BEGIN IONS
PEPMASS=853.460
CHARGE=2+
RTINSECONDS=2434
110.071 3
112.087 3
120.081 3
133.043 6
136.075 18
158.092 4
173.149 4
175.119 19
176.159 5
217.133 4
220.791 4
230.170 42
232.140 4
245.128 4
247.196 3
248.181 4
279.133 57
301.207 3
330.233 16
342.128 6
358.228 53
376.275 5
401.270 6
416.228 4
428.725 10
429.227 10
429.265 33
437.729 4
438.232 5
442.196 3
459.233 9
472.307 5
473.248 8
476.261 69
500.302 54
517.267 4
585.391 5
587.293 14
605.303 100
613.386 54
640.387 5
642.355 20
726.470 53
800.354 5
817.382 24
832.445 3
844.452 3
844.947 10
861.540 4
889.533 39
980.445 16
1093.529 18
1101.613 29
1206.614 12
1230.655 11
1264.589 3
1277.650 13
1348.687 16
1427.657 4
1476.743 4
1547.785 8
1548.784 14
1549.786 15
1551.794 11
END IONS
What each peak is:
175.12  y1
232.14  y2
476.26  y4
605.30  y5
817.38  y7
980.45  y8
1093.53  y9
1206.61  y10
1277.65  y11
1348.69  y12
358.23  b1
429.27  b2
500.30  b3
613.39  b4
726.47  b5
889.53  b6
1101.61  b8
1230.66  b9
158.09  y1-NH3
459.23  y4-NH3
587.29  y5-H2O
800.35  y7-NH3
330.23  a1
401.27  a2
472.31  a3
585.39  a4
861.54  a6
844.45  p-H2O 2+
844.95  p-NH3 2+
217.13  PF-CO internal
245.13  PF internal
342.13  PDE internal
112.09  immonium R-NH3
120.08  immonium F
136.08  immonium Y
230.17  cleaved tag
Best hit: [TMT6plex]-QAAILYPDEPFGR 99%
Modifications: a TMT 6/10/11-plex tag on the N-terminus
Backbone bonds with an ion: 10 of 12
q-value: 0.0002
Order not shown by the fragments: P7-D8, P10-F11

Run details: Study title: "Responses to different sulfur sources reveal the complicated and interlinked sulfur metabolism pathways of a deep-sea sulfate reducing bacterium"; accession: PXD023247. organism=Oceanidesulfovibrio marinus. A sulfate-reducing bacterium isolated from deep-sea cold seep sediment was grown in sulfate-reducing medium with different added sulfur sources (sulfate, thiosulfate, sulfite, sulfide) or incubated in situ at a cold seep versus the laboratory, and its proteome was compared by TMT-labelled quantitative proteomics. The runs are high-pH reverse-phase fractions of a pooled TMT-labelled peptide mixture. Experimental condition: run type: fraction series; strain: CS1; material: cells. Protein digestion was performed with trypsin. Fragmentation was carried out by HCD, with Q Exactive Plus as the instrument.